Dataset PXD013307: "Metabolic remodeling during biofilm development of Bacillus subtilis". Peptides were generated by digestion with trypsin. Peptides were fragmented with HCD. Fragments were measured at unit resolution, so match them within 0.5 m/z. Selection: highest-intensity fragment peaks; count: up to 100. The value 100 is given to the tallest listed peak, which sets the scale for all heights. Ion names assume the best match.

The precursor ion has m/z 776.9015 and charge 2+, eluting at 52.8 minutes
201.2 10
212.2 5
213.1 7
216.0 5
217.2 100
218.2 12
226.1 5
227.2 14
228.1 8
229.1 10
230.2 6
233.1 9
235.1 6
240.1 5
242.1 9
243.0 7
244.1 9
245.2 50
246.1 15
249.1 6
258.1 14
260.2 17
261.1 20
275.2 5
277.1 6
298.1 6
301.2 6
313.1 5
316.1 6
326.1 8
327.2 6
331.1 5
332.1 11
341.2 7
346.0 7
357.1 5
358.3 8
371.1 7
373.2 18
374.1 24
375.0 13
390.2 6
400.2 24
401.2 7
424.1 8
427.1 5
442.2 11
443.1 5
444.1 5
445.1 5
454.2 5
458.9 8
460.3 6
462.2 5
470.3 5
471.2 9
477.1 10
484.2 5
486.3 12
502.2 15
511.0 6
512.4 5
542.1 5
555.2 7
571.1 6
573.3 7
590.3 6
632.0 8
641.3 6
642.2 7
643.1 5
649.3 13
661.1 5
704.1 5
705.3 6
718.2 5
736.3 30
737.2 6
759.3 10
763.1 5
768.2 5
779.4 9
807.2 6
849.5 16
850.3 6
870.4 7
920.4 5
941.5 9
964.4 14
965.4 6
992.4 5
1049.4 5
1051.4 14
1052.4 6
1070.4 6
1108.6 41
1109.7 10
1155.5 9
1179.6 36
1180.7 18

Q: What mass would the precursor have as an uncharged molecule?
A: Subtract 1.00728 from the m/z and multiply the result by 2: 1551.788 Da.

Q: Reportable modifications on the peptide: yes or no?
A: None.

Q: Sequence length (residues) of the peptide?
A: 14 residues in total.

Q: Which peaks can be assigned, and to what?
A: y2 260.2 | y3 373.2 | y5 649.3 | y6 736.3 | y7 849.5 | y8 964.4 | y10 1108.6 | y11 1179.6 | b2 245.2 | b3 374.1 | y2-H2O 242.1 | b2-H2O 227.2 | b4-H2O 427.1 | b6-H2O 571.1 | a2 217.2 | a3 346.0 | b5 or y4 502.2 | b10 or y9 1051.4 | y6 13C 737.2 | y7 13C 850.3 | y8 13C 965.4 | y10 13C 1109.7 | y11 13C 1180.7

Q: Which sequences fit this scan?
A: LMEAGSDLSFELLK
How sure: near certain

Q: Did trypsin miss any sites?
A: Zero.

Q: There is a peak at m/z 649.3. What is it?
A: m/z 649.3 is due to y5, that is, the last 5 residues (FELLK), charge 1+.